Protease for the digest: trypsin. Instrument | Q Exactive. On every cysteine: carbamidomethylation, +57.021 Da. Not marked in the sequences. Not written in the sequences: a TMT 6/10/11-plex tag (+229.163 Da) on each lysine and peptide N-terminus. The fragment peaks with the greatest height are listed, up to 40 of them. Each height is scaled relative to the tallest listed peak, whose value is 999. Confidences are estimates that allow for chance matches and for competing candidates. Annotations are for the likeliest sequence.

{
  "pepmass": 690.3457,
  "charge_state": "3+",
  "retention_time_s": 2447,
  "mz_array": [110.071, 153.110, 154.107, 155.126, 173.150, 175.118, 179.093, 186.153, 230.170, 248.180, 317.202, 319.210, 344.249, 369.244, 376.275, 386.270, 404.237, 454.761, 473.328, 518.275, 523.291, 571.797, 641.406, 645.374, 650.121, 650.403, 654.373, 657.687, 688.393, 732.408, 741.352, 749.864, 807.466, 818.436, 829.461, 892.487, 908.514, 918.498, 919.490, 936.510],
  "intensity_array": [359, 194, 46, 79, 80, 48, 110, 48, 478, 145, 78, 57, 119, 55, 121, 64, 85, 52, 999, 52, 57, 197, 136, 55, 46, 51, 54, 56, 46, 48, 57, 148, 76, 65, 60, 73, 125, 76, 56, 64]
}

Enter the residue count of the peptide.
Residues: 14.

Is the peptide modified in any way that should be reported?
Yes. Modification entry: phosphorylation on S8.

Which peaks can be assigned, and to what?
376.275,y1
473.328,y2
645.374,y4
732.408,y5
829.461,y6
386.270,b1
688.393,b4
936.510,b6
518.275,y8-H3PO4 2+
818.436,b5-NH3
918.498,b6-H2O
919.490,b6-NH3
571.797,b8-H3PO4 2+
749.864,b12-H3PO4 2+
908.514,a6
657.687,precursor-H3PO4 3+
110.071,Imm-H
230.170,cleaved tag

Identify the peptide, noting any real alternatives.
RSQSFTHS(ph)PSGDPK (confidence 98%)

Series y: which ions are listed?
y1, y2, y4, y5 and y6.

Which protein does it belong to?
Centrosomal protein of 170 kDa protein B (CEP170B, Q9Y4F5), residues 418 to 431.

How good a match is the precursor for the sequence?
Since the calculated m/z is 690.3454, the error works out to +0.4 ppm.